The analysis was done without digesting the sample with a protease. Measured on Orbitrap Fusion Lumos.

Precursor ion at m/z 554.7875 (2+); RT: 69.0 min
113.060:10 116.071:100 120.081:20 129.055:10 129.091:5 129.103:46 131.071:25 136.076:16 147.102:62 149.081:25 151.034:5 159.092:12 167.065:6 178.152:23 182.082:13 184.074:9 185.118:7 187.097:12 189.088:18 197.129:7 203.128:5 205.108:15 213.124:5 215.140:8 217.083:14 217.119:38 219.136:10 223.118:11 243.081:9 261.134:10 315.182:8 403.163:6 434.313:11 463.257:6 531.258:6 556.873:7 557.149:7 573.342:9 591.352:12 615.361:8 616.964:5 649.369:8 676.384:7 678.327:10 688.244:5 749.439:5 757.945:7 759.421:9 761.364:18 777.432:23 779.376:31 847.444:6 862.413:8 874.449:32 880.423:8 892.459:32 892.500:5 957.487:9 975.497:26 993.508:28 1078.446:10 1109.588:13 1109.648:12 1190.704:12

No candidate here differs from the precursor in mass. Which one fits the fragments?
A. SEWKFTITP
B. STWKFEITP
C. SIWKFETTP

Answer: A (SEWKFTITP). Matched b and y ion counts: 10 for A, 6 for B and 4 for C.

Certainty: near certain
Ions assigned: y1 (116.071), immonium F (120.081), immonium W (159.092), a2 (189.088), TI-H2O internal (197.129), TI internal (215.140), b2 (217.083), y2 (217.119), WK internal (315.182), b3 (403.163), FTIT internal (463.257), b4 (531.258), b5 (678.327), b6-H2O (761.364), b6 (779.376), b7-H2O (874.449), b7 (892.459), y7 (892.500), b8-H2O (975.497), b8 (993.508)